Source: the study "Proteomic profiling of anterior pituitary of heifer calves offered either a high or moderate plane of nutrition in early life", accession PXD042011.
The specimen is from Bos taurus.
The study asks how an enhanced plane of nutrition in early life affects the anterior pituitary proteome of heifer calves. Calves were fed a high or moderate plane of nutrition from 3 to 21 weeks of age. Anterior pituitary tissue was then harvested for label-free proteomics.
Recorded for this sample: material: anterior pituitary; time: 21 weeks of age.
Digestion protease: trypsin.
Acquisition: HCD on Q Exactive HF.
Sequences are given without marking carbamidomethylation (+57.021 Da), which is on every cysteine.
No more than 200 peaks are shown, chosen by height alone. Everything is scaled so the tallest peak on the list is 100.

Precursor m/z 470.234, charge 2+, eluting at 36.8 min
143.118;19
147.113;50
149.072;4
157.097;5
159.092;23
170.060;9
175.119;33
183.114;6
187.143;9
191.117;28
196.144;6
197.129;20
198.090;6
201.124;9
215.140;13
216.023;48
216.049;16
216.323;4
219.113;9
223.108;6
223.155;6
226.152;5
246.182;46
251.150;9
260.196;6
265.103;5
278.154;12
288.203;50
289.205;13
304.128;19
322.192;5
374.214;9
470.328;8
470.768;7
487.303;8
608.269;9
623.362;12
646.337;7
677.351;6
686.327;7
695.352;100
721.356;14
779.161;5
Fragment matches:
147.113	y1
191.117	a2
219.113	b2
278.154	y2
608.269	y5
721.356	y6
Candidate peptides:
- AFLNTDMK: 95%
Chemical formula: C41H66N10O13S; Calculated mass: 938.4532 Da; Share of listed intensity explained: 17%; Stretches of unproven order: A1-F2, N4-D6